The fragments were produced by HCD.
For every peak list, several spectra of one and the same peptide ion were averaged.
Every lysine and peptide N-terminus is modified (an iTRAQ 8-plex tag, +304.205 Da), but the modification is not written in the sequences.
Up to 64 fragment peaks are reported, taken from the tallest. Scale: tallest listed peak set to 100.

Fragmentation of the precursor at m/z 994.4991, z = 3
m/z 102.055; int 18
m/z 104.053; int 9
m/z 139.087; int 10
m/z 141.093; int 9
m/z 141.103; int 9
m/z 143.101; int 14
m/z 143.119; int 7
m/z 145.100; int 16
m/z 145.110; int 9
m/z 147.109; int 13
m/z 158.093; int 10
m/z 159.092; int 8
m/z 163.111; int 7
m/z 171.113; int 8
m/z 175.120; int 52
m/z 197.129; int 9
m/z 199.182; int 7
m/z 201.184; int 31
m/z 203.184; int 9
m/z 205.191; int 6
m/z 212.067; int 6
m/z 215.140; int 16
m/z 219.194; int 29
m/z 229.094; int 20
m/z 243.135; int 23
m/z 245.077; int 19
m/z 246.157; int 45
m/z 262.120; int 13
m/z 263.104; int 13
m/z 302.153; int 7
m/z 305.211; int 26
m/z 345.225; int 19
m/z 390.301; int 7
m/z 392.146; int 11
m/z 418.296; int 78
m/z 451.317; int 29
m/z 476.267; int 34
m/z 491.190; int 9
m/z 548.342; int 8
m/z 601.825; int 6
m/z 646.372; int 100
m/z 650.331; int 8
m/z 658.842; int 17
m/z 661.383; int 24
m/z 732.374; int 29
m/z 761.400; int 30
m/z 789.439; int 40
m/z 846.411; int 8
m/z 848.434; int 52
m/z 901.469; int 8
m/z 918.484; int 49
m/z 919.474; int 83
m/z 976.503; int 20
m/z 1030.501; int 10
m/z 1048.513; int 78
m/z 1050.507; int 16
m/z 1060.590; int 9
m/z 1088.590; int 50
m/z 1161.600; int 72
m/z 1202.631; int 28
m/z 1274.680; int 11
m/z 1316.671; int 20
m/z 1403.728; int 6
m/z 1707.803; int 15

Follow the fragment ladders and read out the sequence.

For the precursor at m/z 994.4991 in charge state 3+, the neutral mass is 2980.475 Da.

The y series goes from the C-terminus, and its starting value is water plus a proton (19.018):
y1 175.120: +156.102 = R
y2 246.157: +71.037 = A
y3 345.225: +99.068 = V
y4 476.267: +131.042 = M
y6 646.372: +170.105 = possibly A + V, or G + L/I
y7 761.400: +115.028 = D
y8 848.434: +87.034 = S
y9 919.474: +71.040 = A
y10 1048.513: +129.039 = E
y11 1161.600: +113.087 = L/I
y12 1274.680: +113.080 = L/I
y13 1403.728: +129.048 = E
From the end of the y ladder to the whole peptide (MH+): 1577.75 = a gap, not read here

b series, read from the N-terminus, starting from a proton (1.007):
b1 418.296: +417.289 = L/I with the terminal +304.21
b3 661.383: +243.087 = possibly D + Q, or E + N, or G + W
b4 789.439: +128.056 = Q
b5 918.484: +129.045 = E
b7 1088.590: +170.106 = possibly A + V, or G + L/I
b8 1202.631: +114.041 = N
b9 1316.671: +114.040 = N
b? 1707.803: +391.132 = a gap, not read here

Between the cleavages of b 1316.671 and y 1403.728, by the precursor mass: 262.09 = possibly D + F, or M + M

What the steps support is L[243.087 Da]QE[170.106 Da]NN[262.09 Da]ELLEASD[170.105 Da]MVAR; they leave the rest open. L stands for leucine or isoleucine, which have the same mass.

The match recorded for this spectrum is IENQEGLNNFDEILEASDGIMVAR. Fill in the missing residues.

The gap of 243.087 is EN, calculated 243.086.
The gap of 170.106 is GL, calculated 170.106.
The gap of 262.09 is FD, calculated 262.095.
The gap of 170.105 is GI, calculated 170.106.
Whole peptide: calculated 2980.475 Da, measured 2980.475.

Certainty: near certain, 99%
Assignments: 646.372 (y6), 919.474 (y9), 418.296 (b1), 1048.513 (y10), 1161.600 (y11), 175.120 (y1), 848.434 (y8), 1088.590 (b7), 918.484 (b5), 246.157 (y2), 789.439 (b4), 476.267 (y4), 761.400 (y7), 1202.631 (b8), 305.211 (whole tag), 661.383 (b3), 243.135 (internal-EI), 1316.671 (b9), 229.094 (internal-NN), 245.077 (internal-DE), 345.225 (y3), 102.055 (immonium E), 215.140 (internal-EI-CO), 1707.803 (b12), 263.104 (internal-FD), 262.120 (internal-NF), 392.146 (internal-FDE), 1274.680 (y12), 158.093 (y1-NH3), 1030.501 (y10-H2O), 1060.590 (a7), 491.190 (internal-NNFD), 104.053 (immonium M), 901.469 (b5-NH3), 171.113 (internal-GL), 302.153 (internal-GIM), 143.119 (internal-GL-CO), 390.301 (a1), 1403.728 (y13)